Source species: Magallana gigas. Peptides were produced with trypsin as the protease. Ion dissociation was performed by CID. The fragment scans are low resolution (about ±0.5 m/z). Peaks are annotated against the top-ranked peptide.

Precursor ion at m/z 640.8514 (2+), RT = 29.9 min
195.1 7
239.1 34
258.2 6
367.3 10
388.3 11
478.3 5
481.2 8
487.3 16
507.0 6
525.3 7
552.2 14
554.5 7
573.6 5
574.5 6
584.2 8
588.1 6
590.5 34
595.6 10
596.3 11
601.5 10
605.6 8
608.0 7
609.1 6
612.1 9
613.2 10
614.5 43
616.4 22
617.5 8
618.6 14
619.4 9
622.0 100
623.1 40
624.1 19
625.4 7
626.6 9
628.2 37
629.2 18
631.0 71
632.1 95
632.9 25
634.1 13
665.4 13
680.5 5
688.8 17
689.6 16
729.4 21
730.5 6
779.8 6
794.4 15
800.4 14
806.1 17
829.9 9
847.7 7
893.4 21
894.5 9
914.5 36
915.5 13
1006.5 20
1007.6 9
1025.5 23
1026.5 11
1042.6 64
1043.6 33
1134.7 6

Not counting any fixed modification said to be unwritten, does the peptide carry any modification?
No, there is none to report.

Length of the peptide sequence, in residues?
The peptide is 11 residues long.

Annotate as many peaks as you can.
388.3 → y3
487.3 → y4
616.4 → y5
729.4 → y6
800.4 → y7
914.5 → y8
1042.6 → y9
590.5 → y10++
239.1 → b2
367.3 → b3
481.2 → b4
552.2 → b5
665.4 → b6
794.4 → b7
893.4 → b8
1006.5 → b9
1134.7 → b10
258.2 → y2-NH3
1025.5 → y9-NH3
632.1 → parent-H2O++
617.5 → y5 iso1
730.5 → y6 iso1
894.5 → b8 iso1
915.5 → y8 iso1
1007.6 → b9 iso1
1026.5 → y9-NH3 iso1
1043.6 → y9 iso1

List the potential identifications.
THQNAIEVIQK
How sure: 0.99
Also possible: nothing close